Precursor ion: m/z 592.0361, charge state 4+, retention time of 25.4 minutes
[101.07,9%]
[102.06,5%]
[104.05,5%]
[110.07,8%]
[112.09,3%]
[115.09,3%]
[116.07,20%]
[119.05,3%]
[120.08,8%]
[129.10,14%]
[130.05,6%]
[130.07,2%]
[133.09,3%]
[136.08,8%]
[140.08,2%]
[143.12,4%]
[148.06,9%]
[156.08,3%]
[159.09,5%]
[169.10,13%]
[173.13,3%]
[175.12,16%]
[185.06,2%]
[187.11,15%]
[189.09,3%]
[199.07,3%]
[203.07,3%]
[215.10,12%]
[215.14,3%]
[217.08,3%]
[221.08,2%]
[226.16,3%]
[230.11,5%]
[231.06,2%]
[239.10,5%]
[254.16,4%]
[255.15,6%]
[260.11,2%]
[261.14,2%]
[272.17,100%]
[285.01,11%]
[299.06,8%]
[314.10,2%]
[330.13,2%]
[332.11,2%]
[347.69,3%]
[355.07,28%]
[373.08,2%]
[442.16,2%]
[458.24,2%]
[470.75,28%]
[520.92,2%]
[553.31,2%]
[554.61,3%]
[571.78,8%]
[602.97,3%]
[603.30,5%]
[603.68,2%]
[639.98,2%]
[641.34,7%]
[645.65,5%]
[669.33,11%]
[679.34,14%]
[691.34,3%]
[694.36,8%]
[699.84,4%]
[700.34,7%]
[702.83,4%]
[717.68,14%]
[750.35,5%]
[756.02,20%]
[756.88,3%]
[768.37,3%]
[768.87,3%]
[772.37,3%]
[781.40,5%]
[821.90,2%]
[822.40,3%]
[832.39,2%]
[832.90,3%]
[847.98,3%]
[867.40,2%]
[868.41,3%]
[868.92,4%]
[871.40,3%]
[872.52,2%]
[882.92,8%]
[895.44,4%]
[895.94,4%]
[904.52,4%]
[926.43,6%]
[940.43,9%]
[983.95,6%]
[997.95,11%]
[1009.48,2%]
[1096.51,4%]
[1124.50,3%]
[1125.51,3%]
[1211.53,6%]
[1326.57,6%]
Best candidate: VDDTQFVRFDSDAASPRGEPR
How sure: very strong
Mods: none
Chemical formula: C100H153N31O36
Explained intensity: 51%
Source protein: HLA class I histocompatibility antigen, C alpha chain (HLA-C, P10321)
Precursor neutral mass: 2364.115 Da
Residues whose order the peaks leave open: F6-V7, F9-D10, S11-D12, A13-R17, G18-E19
Peak labels: {"y2": 272.17, "y9^2+": 470.75, "y20^3+": 756.02, "y1": 175.12, "a2": 187.11, "y19^3+": 717.68, "y18^3+": 679.34, "b2": 215.10, "immonium Q": 101.07, "y11^2+": 571.78, "y6-NH3": 694.36, "immonium F": 120.08, "y2-NH3": 255.15, "y16^3+ M+1": 603.30, "y7-NH3": 781.40, "int. TQ": 230.11, "immonium E": 102.06, "y17^3+": 645.65, "y2-H2O": 254.16, "y13^2+": 702.83, "y16-NH3^2+": 895.44, "y14-NH3^2+": 772.37, "int. DS": 203.07, "y6-NH3^2+": 347.69, "y15-NH3^2+ M+1": 822.40, "y16^3+": 602.97, "int. DT": 217.08, "immonium R-NH3": 112.09, "int. DT-H2O": 199.07, "int. DT-CO": 189.09, "y14^3+": 520.92, "int. DDT-H2O": 314.10, "b16-H2O^2+": 867.40, "y15-NH3^2+": 821.90, "y4": 458.24, "int. DD": 231.06, "int. DDT": 332.11, "int. DS-H2O": 185.06, "b3": 330.13}

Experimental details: Species of origin: Homo sapiens. Sample details: strain: EBV-transformed B-lymphoblastoid cell line; material: cells; medium: RPMI with 10% fetal calf serum; extract: HLA-DQ bound peptides, anti-DQ affinity purification and acid elution; method: nano-LC C18, Q Exactive data-dependent acquisition, positive mode. Frag. method: HCD.